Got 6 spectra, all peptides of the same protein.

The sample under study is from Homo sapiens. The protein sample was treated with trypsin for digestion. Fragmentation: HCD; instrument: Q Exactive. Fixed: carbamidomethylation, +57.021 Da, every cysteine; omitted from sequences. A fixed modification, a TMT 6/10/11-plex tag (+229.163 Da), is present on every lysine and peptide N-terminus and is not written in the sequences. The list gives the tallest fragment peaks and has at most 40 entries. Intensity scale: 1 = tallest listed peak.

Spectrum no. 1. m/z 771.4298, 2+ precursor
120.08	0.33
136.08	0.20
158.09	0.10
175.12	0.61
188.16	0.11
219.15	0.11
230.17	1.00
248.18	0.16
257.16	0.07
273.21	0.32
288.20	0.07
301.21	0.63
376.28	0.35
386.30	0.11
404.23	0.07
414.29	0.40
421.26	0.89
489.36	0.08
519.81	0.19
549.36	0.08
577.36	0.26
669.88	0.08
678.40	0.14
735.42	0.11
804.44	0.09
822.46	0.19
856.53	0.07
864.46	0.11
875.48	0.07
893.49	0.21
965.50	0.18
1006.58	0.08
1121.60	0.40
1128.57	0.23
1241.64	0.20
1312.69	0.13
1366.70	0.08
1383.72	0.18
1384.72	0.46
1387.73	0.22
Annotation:
120.08 → immonium F
136.08 → immonium Y
158.09 → y1-NH3
175.12 → y1
230.17 → whole tag
257.16 → y2-NH3
273.21 → a1
301.21 → b1
386.30 → a2
414.29 → b2
421.26 → y3
549.36 → a3
577.36 → b3
678.40 → b4
735.42 → b5
804.44 → b6-H2O
822.46 → b6
864.46 → y8
875.48 → b7-H2O
893.49 → b7
965.50 → y9
1006.58 → b8
1121.60 → b9
1128.57 → y10
1241.64 → y11
Top candidate: ALYTGSALDFVR, high, 99%

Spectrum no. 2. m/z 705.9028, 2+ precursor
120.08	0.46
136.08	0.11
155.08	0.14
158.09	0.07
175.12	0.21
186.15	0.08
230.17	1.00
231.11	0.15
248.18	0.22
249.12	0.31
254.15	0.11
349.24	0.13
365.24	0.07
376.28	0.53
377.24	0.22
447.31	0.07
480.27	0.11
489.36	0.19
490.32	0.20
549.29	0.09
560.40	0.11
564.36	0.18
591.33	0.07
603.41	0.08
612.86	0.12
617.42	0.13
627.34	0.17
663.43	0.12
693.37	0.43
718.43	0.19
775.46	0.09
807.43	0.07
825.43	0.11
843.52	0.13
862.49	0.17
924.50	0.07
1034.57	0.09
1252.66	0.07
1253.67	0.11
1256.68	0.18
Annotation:
120.08 → immonium F
158.09 → y1-NH3
175.12 → y1
230.17 → whole tag
349.24 → a1
377.24 → b1
490.32 → b2
603.41 → b3
693.37 → y6
718.43 → b4
775.46 → b5
862.49 → b6
1034.57 → y9
Top candidate: FLLDGSINFR, high, 99%

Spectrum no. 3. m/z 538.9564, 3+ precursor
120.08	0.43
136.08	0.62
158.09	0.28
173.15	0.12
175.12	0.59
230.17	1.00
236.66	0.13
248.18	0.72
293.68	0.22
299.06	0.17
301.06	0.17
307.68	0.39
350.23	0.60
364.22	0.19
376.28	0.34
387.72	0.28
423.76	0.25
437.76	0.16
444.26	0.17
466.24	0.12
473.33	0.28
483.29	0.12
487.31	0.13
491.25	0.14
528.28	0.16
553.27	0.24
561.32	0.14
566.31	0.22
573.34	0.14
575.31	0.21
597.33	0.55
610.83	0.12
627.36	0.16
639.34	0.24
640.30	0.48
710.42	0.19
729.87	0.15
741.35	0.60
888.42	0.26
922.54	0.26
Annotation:
120.08 → immonium F
136.08 → immonium Y
158.09 → y1-NH3
175.12 → y1
230.17 → whole tag
307.68 → b3++
364.22 → b4++
437.76 → b5++
466.24 → y4
483.29 → b2-NH3
553.27 → y5
566.31 → b8-H2O++
575.31 → b8++
597.33 → b3-NH3
610.83 → b9++
639.34 → b10++
640.30 → y6
710.42 → b4-NH3
741.35 → y7
888.42 → y8
Top candidate: RNNLFTSSAGYR, high, 99%

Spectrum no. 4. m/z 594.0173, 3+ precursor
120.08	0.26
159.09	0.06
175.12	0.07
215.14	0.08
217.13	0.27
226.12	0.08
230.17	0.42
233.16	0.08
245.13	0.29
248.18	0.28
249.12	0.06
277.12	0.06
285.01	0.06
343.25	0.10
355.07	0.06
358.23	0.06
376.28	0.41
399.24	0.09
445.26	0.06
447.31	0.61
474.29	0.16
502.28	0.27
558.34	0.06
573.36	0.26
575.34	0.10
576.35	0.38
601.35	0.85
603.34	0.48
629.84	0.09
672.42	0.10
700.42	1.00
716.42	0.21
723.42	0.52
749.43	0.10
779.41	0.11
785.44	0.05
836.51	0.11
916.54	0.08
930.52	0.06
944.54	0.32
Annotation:
120.08 → immonium F
217.13 → internal-PF-CO
230.17 → whole tag
245.13 → internal-PF
249.12 → internal-FQ(deam)-CO
277.12 → internal-FQ(deam)
358.23 → b1
376.28 → y1
445.26 → b2
447.31 → y2
502.28 → b3
558.34 → y3-H2O
573.36 → a4
576.35 → y3
601.35 → b4
672.42 → a5
700.42 → b5
723.42 → y4
836.51 → y5
916.54 → a7
944.54 → b7
Top candidate: QSGVVPFIFQ(deam)AK, high, 99%

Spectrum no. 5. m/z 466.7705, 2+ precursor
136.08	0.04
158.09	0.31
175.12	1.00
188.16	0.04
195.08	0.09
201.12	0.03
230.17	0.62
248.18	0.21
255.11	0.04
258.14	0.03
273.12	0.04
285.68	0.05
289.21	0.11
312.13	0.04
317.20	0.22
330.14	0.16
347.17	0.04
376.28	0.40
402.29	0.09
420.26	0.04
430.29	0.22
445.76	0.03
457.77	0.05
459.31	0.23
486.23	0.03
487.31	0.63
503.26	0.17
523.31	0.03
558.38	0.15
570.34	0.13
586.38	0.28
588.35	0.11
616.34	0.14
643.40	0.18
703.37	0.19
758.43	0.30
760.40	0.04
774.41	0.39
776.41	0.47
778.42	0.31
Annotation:
158.09 → y1-NH3
175.12 → y1
230.17 → whole tag
273.12 → y2-NH3
289.21 → a1
317.20 → b1
330.14 → y3-NH3
347.17 → y3
402.29 → a2
430.29 → b2
457.77 → prec-H2O++
459.31 → a3
486.23 → y5-NH3
487.31 → b3
503.26 → y5
558.38 → a4
586.38 → b4
616.34 → y6
643.40 → b5
758.43 → b6
Top candidate: SLGVGDR, high, 99%

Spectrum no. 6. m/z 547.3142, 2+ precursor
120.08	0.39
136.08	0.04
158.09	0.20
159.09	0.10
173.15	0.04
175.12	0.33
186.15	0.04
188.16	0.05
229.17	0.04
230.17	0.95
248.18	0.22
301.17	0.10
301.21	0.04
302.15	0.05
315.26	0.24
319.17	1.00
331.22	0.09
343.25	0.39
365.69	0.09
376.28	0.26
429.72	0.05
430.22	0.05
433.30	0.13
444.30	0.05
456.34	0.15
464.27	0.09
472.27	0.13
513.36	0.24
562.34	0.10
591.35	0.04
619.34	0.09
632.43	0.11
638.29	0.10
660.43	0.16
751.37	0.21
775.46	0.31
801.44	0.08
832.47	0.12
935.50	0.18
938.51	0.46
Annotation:
120.08 → immonium F
158.09 → y1-NH3
175.12 → y1
230.17 → whole tag
302.15 → y3-NH3
315.26 → a1
319.17 → y3
343.25 → b1
456.34 → b2
513.36 → b3
632.43 → a4
638.29 → y6
660.43 → b4
751.37 → y7
775.46 → b5
832.47 → b6
Top candidate: ILGFDGSR, high, 99%

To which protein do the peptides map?
Collagen alpha-3(VI) chain (COL6A3, P12111).